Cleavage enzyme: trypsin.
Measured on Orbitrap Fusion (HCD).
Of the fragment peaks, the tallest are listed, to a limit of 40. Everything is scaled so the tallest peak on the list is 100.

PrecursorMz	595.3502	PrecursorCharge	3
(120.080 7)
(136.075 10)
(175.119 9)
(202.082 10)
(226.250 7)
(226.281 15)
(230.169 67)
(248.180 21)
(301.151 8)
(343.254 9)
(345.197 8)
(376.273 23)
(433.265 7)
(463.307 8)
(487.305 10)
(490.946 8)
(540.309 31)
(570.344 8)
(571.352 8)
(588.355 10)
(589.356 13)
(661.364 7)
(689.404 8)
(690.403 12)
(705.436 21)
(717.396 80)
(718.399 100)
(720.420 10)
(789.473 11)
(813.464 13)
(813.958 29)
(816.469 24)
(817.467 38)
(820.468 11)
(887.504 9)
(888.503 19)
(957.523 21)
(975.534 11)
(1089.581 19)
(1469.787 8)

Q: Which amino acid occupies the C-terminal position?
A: Lysine, K.

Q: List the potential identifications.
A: [+229.1629]-DYK[+229.1629]VDLESK[+229.1629], 99%

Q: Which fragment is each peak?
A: Y immonium 136.075 | tag ion 230.169 | b1 345.197 | y1 376.273 | b3++ 433.265 | y2 463.307 | b5++ 540.309 | p-H2O+++ 589.356 | b7++ 661.364 | y4 705.436 | y8++ 720.420 | y5 820.468

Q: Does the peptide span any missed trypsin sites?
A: The enzyme failed to cut after K3, giving a count of 1.

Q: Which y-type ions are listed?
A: y1, y2, y4, y5 and y8.

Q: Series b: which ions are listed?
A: b1, b3, b5 and b7.

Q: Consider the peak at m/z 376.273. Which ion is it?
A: The signal at m/z 376.273 corresponds to y1, namely the last residue (K), charge 1+.